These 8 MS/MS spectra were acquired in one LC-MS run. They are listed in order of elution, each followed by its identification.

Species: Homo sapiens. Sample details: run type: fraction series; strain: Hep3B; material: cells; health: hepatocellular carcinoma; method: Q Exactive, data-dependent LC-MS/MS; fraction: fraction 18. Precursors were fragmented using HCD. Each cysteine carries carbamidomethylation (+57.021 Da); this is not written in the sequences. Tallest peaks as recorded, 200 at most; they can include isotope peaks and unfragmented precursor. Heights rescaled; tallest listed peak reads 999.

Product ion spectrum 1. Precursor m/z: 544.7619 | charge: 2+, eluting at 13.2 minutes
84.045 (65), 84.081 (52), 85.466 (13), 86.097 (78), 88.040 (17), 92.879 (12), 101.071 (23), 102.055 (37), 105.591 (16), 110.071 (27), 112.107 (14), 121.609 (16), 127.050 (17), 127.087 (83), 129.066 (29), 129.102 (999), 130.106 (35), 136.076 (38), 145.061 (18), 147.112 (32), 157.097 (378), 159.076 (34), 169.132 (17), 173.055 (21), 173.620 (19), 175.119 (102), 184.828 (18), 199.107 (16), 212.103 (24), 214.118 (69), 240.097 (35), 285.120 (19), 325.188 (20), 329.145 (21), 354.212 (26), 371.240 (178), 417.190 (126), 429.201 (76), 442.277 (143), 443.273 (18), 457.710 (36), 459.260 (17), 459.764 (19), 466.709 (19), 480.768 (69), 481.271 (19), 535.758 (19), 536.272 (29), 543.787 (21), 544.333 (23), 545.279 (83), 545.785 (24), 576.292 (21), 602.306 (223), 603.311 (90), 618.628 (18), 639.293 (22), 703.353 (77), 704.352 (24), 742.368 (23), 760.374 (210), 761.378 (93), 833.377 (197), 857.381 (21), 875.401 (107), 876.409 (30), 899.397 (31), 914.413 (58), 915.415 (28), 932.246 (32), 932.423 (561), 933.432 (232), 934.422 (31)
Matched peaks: 175.12: y1 | 371.24: y3 | 442.28: y4 | 602.31: y5 | 703.35: y6 | 760.37: y7 | 875.40: y8 | 932.42: y9 | 157.10: b2 | 214.12: b3 | 329.15: b4 | 354.21: y3-NH3 | 742.37: y7-H2O | 429.20: y8-H2O^2+ | 457.71: y9-H2O^2+ | 129.10: a2 | 535.76: parent-H2O^2+ | 145.06: internal-GN[Deamidated]-CO | 159.08: internal-GT | 173.06: internal-GN[Deamidated] | 130.11: a2 iso1 | 603.31: y5 iso1 | 704.35: y6 iso1 | 761.38: y7 iso1 | 876.41: y8 iso1 | 933.43: y9 iso1
What it could be:
1) GVGN[Deamidated]GTCAPVR: firm, 99%

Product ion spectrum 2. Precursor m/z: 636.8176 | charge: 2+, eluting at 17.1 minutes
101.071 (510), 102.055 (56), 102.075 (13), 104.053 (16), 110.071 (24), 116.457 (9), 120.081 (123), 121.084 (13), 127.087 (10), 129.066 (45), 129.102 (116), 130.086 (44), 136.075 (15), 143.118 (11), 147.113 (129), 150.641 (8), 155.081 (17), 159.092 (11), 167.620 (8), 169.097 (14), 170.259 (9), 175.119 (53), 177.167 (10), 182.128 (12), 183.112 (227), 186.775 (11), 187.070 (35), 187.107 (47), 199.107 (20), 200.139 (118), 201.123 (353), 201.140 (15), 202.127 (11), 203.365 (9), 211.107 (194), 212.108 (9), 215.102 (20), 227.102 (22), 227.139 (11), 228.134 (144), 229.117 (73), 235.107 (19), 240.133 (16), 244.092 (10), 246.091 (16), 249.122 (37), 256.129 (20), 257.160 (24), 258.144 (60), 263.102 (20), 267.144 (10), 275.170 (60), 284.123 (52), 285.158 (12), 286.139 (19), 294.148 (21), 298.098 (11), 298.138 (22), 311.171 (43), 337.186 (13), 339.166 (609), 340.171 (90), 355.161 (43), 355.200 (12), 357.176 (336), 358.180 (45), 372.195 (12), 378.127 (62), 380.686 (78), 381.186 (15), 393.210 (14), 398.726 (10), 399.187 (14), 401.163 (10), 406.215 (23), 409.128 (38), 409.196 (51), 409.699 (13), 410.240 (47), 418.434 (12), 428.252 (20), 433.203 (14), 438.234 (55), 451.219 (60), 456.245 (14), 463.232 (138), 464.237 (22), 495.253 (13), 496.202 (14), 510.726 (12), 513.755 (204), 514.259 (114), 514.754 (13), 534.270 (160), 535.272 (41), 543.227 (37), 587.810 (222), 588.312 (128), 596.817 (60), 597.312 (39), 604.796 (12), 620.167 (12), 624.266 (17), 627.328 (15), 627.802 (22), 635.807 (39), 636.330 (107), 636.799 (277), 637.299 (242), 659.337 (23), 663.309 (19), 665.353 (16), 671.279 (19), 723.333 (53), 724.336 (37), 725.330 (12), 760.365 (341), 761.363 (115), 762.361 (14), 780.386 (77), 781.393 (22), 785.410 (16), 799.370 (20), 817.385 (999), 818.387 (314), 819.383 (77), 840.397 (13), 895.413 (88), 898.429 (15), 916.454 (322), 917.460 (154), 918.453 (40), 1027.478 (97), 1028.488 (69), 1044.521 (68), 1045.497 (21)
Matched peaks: 147.11: y1 | 275.17: y2 | 406.22: y3 | 463.23: y4 | 534.27: y5 | 663.31: y6 | 760.37: y7 | 380.69: y7^2+ | 817.39: y8 | 409.20: y8^2+ | 916.45: y9 | 1044.52: y10 | 229.12: b2 | 357.18: b3 | 456.25: b4 | 129.10: y1-H2O | 130.09: y1-NH3 | 257.16: y2-H2O | 258.14: y2-NH3 | 799.37: y8-H2O | 1027.48: y10-NH3 | 513.76: y10-H2O^2+ | 211.11: b2-H2O | 339.17: b3-H2O | 438.23: b4-H2O | 495.25: b5-H2O | 102.06: a1 | 201.12: a2 | 428.25: a4 | 127.09: internal-GP-CO | 129.07: internal-AG | 155.08: internal-GP | 199.11: internal-PE-CO | 200.14: internal-VQ-CO | 227.10: internal-PE | 228.13: internal-VQ | 284.12: internal-GPE | 285.16: internal-QVG | 298.14: internal-PEA | 355.16: internal-GPEA | 101.07: Imm-Q | 104.05: Imm-M | 102.08: Imm-Q iso1 | 201.14: internal-VQ-CO iso1 | 202.13: a2 iso1 | 212.11: b2-H2O iso1 | 340.17: b3-H2O iso1 | 358.18: b3 iso1 | 381.19: y7^2+ iso1 | 409.70: y8^2+ iso1 | 464.24: y4 iso1 | 514.26: y10-H2O^2+ iso1 | 535.27: y5 iso1 | 761.36: y7 iso1 | 762.36: y7 iso2 | 818.39: y8 iso1 | 917.46: y9 iso1 | 1028.49: y10-NH3 iso1
What it could be:
1) EVQVGPEAGMQK: firm, 99%

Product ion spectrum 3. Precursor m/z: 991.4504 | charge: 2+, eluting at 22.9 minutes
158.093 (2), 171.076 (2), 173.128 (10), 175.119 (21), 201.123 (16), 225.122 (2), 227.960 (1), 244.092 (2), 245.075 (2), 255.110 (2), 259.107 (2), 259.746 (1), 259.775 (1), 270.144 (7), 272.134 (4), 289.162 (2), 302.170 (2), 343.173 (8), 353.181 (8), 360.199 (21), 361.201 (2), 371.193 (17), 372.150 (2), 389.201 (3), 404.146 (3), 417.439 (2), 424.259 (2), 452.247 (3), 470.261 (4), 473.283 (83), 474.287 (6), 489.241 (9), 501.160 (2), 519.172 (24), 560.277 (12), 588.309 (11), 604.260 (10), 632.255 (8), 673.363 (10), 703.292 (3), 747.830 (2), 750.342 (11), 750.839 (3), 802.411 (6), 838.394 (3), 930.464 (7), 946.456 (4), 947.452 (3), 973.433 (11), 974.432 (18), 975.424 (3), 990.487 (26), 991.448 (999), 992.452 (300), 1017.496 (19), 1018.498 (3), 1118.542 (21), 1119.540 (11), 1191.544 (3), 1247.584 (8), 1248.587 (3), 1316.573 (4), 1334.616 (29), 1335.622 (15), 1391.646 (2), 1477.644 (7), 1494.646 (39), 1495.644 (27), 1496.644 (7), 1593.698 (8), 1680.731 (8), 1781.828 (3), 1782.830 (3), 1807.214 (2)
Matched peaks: 175.12: y1 | 360.20: y3 | 489.24: y4 | 560.28: y5 | 673.36: y6 | 802.41: y7 | 930.46: y8 | 1017.50: y9 | 1118.54: y10 | 1247.58: y11 | 1334.62: y12 | 1494.65: y13 | 747.83: y13^2+ | 201.12: b2 | 302.17: b3 | 389.20: b4 | 158.09: y1-NH3 | 343.17: y3-NH3 | 371.19: b4-H2O | 470.26: b5-H2O | 173.13: a2 | 361.20: y3 iso1 | 1018.50: y9 iso1 | 1119.54: y10 iso1 | 1248.59: y11 iso1 | 1335.62: y12 iso1 | 1495.64: y13 iso1 | 1496.64: y13 iso2
What it could be:
1) TVTSVCSETSQELAEGQR: good, 90%

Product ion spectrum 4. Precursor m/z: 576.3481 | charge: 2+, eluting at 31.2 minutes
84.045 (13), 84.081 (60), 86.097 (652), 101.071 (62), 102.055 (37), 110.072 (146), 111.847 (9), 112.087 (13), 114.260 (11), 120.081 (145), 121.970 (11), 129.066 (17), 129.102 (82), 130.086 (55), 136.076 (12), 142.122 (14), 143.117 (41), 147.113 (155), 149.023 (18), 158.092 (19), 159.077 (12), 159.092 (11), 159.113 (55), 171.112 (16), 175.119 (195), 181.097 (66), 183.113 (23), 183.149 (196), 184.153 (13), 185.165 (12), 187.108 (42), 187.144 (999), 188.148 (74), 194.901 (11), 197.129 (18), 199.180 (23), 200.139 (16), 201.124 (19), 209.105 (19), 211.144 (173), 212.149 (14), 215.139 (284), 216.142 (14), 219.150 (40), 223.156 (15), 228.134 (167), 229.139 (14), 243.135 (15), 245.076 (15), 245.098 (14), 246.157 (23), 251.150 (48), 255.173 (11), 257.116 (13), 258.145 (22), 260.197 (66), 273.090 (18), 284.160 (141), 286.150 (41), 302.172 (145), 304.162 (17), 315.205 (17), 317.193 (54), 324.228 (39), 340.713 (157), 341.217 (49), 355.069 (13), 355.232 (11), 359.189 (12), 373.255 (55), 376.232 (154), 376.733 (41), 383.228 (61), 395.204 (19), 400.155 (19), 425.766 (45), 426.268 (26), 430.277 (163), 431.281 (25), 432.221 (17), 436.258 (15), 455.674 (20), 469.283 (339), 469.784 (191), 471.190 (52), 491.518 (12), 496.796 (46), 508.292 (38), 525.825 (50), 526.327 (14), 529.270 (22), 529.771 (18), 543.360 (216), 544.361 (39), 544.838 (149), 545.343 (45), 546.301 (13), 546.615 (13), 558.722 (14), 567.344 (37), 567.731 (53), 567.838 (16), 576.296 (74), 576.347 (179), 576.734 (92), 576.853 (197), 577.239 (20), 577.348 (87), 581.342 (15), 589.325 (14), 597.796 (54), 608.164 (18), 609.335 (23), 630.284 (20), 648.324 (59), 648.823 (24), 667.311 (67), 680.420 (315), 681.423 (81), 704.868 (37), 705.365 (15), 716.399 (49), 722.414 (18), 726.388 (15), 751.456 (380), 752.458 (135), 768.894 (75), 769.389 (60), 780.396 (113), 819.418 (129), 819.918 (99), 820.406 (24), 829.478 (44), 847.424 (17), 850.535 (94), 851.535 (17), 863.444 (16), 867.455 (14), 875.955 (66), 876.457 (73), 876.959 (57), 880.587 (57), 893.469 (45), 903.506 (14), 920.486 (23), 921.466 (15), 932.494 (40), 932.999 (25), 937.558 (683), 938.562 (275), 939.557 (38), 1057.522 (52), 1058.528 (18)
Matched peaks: 175.12: y1 | 246.16: y2 | 317.19: y3 | 430.28: y4 | 543.36: y5 | 680.42: y6 | 340.71: y6^2+ | 751.46: y7 | 376.23: y7^2+ | 425.77: y8^2+ | 937.56: y9 | 469.28: y9^2+ | 525.83: y10^2+ | 215.14: b2 | 302.17: b3 | 609.34: b6 | 722.41: b7 | 158.09: y1-NH3 | 197.13: b2-H2O | 284.16: b3-H2O | 383.23: b4-H2O | 187.14: a2 | 581.34: a6 | 567.34: parent-H2O^2+ | 567.84: parent-NH3^2+ | 576.35: parent^2+ | 143.12: internal-VA-CO | 159.11: internal-SV-CO | 171.11: internal-VA | 183.11: internal-IS-H2O | 187.11: internal-SV | 201.12: internal-IS | 209.11: internal-AH | 223.16: internal-HL-CO | 251.15: internal-HL | 258.15: internal-SVA | 395.20: internal-SVAH | 86.10: Imm-L/I | 110.07: Imm-H | 112.09: Imm-R-NH3 | 188.15: a2 iso1 | 216.14: b2 iso1 | 376.73: y7^2+ iso1 | 426.27: y8^2+ iso1 | 431.28: y4 iso1 | 469.78: y9^2+ iso1 | 526.33: y10^2+ iso1 | 544.36: y5 iso1 | 576.85: parent^2+ iso1 | 681.42: y6 iso1 | 752.46: y7 iso1 | 938.56: y9 iso1 | 939.56: y9 iso2
What it could be:
1) TISVAHLLAAR: firm, 99%
Probably co-isolated: AGVLPLLTGAITHHGHHTDVVR, charge 4, m/z 576.07; its peaks: 129.07: b2 | 228.13: b3 | 341.22: b4 | 373.26: y3 | 726.39: y6 | 863.44: y7 | 1057.52: y9

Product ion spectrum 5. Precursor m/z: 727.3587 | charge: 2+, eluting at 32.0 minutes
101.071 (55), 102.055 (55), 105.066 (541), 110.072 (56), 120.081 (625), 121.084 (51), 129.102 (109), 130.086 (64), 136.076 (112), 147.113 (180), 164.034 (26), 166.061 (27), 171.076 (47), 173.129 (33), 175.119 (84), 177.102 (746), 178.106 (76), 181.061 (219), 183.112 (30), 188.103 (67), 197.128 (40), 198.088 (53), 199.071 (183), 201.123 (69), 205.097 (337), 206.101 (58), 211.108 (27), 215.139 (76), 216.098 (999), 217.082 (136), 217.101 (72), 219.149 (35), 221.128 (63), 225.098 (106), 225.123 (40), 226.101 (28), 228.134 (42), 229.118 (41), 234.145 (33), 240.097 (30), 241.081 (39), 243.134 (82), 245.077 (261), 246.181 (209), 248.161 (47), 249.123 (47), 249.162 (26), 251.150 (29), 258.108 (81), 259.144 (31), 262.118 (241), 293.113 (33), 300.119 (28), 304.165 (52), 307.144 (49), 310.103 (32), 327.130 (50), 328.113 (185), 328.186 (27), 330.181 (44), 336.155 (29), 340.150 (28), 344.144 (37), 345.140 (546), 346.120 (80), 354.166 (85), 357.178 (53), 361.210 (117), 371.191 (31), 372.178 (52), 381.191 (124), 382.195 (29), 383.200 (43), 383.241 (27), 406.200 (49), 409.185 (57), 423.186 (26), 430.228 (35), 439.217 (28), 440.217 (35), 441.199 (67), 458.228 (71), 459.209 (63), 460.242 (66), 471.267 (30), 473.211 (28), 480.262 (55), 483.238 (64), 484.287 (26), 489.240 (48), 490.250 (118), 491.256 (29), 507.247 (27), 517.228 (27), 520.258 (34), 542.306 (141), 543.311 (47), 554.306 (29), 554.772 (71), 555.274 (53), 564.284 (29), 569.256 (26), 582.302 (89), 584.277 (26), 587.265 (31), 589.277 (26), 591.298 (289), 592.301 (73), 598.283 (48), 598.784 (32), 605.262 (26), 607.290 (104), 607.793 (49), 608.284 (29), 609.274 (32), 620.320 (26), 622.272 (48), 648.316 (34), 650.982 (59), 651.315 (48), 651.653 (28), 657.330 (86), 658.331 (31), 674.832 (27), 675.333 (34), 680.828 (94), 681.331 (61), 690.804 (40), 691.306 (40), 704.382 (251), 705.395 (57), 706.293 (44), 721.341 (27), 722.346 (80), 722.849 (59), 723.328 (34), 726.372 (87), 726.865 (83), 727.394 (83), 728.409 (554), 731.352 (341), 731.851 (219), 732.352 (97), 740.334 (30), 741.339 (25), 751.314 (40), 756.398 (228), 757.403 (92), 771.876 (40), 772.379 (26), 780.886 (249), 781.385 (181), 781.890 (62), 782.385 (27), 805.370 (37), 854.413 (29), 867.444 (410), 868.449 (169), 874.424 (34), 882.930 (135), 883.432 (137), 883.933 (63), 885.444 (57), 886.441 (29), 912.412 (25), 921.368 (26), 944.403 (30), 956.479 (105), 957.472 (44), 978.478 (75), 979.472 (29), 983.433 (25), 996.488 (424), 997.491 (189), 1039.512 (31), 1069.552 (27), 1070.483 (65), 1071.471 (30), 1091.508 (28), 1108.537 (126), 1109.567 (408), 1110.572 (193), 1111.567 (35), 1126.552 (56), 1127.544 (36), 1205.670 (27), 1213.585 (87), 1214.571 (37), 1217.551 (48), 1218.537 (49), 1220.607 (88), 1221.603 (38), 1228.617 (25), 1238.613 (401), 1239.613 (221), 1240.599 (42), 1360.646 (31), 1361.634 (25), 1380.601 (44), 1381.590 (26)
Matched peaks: 147.11: y1 | 246.18: y2 | 361.21: y3 | 490.25: y4 | 591.30: y5 | 704.38: y6 | 867.44: y7 | 996.49: y8 | 1109.57: y9 | 1238.61: y10 | 216.10: b2 | 345.14: b3 | 458.23: b4 | 587.27: b5 | 129.10: y1-H2O | 130.09: y1-NH3 | 978.48: y8-H2O | 1220.61: y10-H2O | 674.83: y11-H2O^2+ | 675.33: y11-NH3^2+ | 198.09: b2-H2O | 199.07: b2-NH3 | 327.13: b3-H2O | 328.11: b3-NH3 | 440.22: b4-H2O | 441.20: b4-NH3 | 569.26: b5-H2O | 188.10: a2 | 430.23: a4 | 344.14: internal-EDV | 354.17: internal-ELE-H2O | 371.19: internal-QEL | 372.18: internal-ELE | 406.20: internal-LEY | 459.21: internal-LTED | 507.25: internal-EYLT | 101.07: Imm-Q | 102.06: Imm-E | 136.08: Imm-Y | 217.10: b2 iso1 | 491.26: y4 iso1 | 592.30: y5 iso1 | 868.45: y7 iso1 | 997.49: y8 iso1 | 1110.57: y9 iso1 | 1111.57: y9 iso2 | 1221.60: y10-H2O iso1 | 1239.61: y10 iso1
What it could be:
1) SQELEYLTEDVK: firm, 99%

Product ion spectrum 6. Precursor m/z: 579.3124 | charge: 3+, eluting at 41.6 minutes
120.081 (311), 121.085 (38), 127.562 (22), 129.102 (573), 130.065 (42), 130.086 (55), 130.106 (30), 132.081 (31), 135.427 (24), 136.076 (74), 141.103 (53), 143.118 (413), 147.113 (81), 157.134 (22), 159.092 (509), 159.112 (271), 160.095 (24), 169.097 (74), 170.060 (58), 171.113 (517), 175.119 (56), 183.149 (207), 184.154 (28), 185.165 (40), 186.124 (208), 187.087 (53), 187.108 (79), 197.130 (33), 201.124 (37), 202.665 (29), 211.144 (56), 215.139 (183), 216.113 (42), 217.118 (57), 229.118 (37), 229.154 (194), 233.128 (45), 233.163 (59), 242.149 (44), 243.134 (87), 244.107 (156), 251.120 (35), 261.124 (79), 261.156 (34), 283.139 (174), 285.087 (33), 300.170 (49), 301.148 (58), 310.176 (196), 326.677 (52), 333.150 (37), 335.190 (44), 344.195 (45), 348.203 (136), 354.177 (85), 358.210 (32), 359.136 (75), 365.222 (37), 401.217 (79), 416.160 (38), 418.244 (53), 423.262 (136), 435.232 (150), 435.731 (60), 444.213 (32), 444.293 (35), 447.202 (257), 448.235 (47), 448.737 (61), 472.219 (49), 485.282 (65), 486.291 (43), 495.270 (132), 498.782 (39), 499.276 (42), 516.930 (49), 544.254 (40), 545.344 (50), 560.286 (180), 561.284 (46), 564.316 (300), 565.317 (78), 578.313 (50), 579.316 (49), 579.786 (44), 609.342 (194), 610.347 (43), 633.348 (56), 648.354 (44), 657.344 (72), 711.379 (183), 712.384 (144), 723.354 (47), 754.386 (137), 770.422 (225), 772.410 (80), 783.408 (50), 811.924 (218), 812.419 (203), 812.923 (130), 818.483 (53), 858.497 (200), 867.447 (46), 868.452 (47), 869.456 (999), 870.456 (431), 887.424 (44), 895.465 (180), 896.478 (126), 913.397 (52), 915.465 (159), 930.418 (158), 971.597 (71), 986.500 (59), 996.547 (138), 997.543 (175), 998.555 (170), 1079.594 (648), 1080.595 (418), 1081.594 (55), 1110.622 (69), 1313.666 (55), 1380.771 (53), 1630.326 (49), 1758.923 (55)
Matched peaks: 147.11: y1 | 310.18: y2 | 423.26: y3 | 609.34: y4 | 772.41: y5 | 869.46: y6 | 435.23: y6^2+ | 1079.59: y8 | 783.41: y12^2+ | 811.92: y13^2+ | 171.11: b2 | 472.22: b4 | 657.34: b6 | 754.39: b7 | 1313.67: b11 | 129.10: y1-H2O | 130.09: y1-NH3 | 143.12: a2 | 579.32: parent^3+ | 359.14: internal-GWD | 416.16: internal-GWDG | 447.20: internal-PYW | 560.29: internal-IPYW | 723.35: internal-PYWLY | 770.42: internal-PIPYWL | 136.08: Imm-Y | 159.09: Imm-W | 130.11: y1-H2O iso1 | 160.10: Imm-W iso1 | 435.73: y6^2+ iso1 | 561.28: internal-IPYW iso1 | 610.35: y4 iso1 | 812.42: y13^2+ iso1 | 812.92: y13^2+ iso2 | 870.46: y6 iso1 | 1080.60: y8 iso1 | 1081.59: y8 iso2
What it could be:
1) LGWDGKPIPYWLYK: firm, 99%

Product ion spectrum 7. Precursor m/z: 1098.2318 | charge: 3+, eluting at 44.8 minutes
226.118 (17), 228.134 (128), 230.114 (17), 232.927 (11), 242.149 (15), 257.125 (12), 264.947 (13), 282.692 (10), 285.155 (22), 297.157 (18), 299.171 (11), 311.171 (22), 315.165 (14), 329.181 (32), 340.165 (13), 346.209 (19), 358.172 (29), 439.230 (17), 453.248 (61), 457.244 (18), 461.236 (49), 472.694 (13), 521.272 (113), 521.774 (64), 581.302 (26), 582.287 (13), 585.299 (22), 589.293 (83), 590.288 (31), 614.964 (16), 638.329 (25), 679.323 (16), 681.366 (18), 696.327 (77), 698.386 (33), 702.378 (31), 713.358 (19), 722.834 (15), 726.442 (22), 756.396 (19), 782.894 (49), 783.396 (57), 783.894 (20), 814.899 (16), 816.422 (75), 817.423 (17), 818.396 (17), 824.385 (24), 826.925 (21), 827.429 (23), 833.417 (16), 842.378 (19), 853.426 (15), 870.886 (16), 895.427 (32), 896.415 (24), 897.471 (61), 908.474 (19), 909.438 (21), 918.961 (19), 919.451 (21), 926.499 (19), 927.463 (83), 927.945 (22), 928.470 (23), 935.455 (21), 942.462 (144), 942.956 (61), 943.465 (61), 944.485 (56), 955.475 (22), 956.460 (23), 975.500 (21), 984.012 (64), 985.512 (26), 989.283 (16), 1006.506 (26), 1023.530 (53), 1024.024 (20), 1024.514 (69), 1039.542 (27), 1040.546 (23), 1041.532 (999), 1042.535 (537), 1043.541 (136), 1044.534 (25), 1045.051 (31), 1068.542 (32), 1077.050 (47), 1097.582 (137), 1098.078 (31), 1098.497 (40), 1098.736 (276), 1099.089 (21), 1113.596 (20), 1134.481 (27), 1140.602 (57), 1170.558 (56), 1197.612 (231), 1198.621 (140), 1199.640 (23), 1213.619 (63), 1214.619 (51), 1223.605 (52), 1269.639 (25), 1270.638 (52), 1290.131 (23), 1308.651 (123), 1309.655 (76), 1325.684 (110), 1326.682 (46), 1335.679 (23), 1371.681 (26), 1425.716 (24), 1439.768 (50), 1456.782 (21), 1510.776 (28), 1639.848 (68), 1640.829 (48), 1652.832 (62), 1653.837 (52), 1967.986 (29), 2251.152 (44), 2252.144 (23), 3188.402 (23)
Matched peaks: 346.21: y3 | 461.24: y4 | 589.29: y5 | 702.38: y6 | 816.42: y7 | 944.49: y8 | 1041.53: y9 | 521.27: y9^2+ | 1140.60: y10 | 1197.61: y11 | 1325.68: y12 | 1639.85: y15 | 228.13: b2 | 329.18: b3 | 457.24: b4 | 585.30: b5 | 698.39: b6 | 1652.83: b14 | 826.93: b14^2+ | 927.46: b16^2+ | 984.01: b17^2+ | 2251.15: b20 | 1023.53: y9-H2O | 1024.51: y9-NH3 | 1308.65: y12-NH3 | 311.17: b3-H2O | 439.23: b4-H2O | 1170.56: b10-H2O | 975.50: b17-NH3^2+ | 226.12: internal-PQ | 230.11: internal-TQ | 242.15: internal-QL | 257.13: internal-QQ | 285.16: internal-QGV | 297.16: internal-LSN-H2O | 299.17: internal-IQG | 315.17: internal-LSN | 358.17: internal-TQQ | 453.25: internal-PQNI | 581.30: internal-PQNIQ | 696.33: internal-PQNIQD | 521.77: y9^2+ iso1 | 817.42: y7 iso1 | 827.43: b14^2+ iso1 | 1042.54: y9 iso1 | 1043.54: y9 iso2 | 1198.62: y11 iso1 | 1309.66: y12-NH3 iso1 | 1326.68: y12 iso1 | 1653.84: b14 iso1 | 2252.14: b20 iso1
What it could be:
1) NLTQQLQTTCHTLLSNIQGVPQNIQDQAK at M+1: good, 90%

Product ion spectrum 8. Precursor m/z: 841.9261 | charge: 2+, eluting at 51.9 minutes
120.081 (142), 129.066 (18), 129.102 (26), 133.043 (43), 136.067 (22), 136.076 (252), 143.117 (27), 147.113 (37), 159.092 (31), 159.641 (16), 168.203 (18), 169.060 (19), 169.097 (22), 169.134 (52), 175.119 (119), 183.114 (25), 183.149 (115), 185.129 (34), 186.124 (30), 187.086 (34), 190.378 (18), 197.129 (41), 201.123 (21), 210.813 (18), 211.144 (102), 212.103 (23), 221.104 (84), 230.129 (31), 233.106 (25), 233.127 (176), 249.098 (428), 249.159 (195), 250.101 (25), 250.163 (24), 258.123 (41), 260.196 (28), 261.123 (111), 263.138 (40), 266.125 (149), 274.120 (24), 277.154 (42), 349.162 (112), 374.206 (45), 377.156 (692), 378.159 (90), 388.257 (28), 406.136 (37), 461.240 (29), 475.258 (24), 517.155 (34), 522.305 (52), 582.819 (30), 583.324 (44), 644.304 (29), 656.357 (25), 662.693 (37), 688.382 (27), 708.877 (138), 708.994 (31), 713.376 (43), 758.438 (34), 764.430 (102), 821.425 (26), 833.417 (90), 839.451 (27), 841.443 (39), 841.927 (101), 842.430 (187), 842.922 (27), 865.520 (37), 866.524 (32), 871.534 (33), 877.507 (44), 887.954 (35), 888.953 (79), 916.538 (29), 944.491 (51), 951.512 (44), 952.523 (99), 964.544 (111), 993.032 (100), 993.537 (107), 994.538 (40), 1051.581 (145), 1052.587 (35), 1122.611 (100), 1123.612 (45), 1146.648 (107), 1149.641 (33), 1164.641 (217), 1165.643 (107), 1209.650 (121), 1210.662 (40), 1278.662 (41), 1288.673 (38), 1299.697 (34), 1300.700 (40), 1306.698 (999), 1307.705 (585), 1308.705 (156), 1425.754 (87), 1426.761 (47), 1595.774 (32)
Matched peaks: 175.12: y1 | 522.31: y4 | 764.43: y6 | 877.51: y7 | 964.54: y8 | 1051.58: y9 | 1122.61: y10 | 1209.65: y11 | 1306.70: y12 | 249.10: b2 | 377.16: b3 | 708.88: y13-H2O^2+ | 221.10: a2 | 349.16: a3 | 833.42: parent-NH3^2+ | 841.93: parent^2+ | 183.11: internal-SI-H2O | 201.12: internal-SI | 266.13: internal-HQ | 120.08: Imm-F | 250.10: b2 iso1 | 378.16: b3 iso1 | 842.43: parent^2+ iso1 | 1052.59: y9 iso1 | 1123.61: y10 iso1 | 1210.66: y11 iso1 | 1307.71: y12 iso1 | 1308.71: y12 iso2
What it could be:
1) [Gln->pyro-Glu]-QHQPSASSILESLFR: firm, 99%